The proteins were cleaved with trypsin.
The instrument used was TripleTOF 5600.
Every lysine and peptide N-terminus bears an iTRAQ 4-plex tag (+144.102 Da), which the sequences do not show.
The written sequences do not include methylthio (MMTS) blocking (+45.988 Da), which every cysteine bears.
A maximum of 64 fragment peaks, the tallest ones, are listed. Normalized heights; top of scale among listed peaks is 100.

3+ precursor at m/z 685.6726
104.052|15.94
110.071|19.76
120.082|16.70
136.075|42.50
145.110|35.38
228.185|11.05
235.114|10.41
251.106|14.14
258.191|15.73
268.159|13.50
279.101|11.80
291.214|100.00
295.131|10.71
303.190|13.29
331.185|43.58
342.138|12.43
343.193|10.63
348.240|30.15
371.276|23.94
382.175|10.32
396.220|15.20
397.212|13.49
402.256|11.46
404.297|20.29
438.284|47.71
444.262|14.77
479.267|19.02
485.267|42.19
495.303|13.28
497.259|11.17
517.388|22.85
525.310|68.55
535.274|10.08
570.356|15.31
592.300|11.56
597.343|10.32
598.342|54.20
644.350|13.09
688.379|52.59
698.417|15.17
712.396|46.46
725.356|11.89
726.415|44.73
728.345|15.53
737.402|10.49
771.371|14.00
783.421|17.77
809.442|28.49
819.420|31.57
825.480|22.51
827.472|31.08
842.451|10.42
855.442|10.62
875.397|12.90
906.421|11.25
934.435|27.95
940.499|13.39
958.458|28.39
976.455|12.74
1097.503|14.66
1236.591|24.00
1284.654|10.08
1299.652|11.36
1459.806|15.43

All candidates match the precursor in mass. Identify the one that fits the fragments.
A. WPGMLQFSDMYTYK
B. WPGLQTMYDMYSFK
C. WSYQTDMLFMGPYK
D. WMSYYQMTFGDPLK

Option B: WPGLQTMYDMYSFK. The number of matched b and y ions is 3 for A, 12 for B, 2 for C and 4 for D.

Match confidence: 99%
Identified fragments: 104.052 is imm M, 120.082 is imm F, 136.075 is imm Y, 145.110 is cleaved tag, 291.214 is y_1, 303.190 is a_1, 331.185 is b_1, 438.284 is y_2, 485.267 is b_3, 525.310 is y_3, 598.342 is b_4, 688.379 is y_4, 726.415 is b_5, 809.442 is b_6-H2O, 819.420 is y_5, 934.435 is y_6, 940.499 is b_7-H2O, 1097.503 is y_7, 1236.591 is b_9